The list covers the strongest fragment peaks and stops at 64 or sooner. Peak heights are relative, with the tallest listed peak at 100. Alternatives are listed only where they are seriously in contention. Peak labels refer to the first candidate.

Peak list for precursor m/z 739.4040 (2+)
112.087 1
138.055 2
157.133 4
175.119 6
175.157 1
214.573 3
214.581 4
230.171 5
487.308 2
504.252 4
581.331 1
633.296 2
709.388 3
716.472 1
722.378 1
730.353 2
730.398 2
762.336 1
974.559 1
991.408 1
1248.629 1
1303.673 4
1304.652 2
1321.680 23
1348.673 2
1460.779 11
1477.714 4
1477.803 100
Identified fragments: parent 1477.803; y1 175.119; cleaved tag 230.171; y5 504.252; y6 633.296; parent-H2O++ 730.398; y7 762.336; b4 974.559; Imm-R-NH3 112.087; b2 716.472
ID: (tmt)-K(tmt)EEEGSANR 0.90
Modifications: a TMT 6/10/11-plex tag on the N-terminus and a TMT 6/10/11-plex tag on K1; Elemental formula: C55[13C]8H106N16[15N]2O22; Intensity explained: 64%; Bond coverage: 4 of 8; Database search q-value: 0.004; Source protein: Chromogranin-A (CHGA, P10645); Protein positions: 419-427; Precursor neutral mass: 1476.793 Da

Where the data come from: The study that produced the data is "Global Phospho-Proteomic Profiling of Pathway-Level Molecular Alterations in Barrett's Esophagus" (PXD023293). In terms of species, the sample is from Homo sapiens. Sample details: material: esophageal biopsy; multiplexed: Barrett's esophagus, paired adjacent normal and non-Barrett's control biopsies. Proteins were subjected to digestion with trypsin. Which instrument? Q Exactive HF-X. Processing: isotope clusters collapsed and converted to charge 1; other peaks left as measured.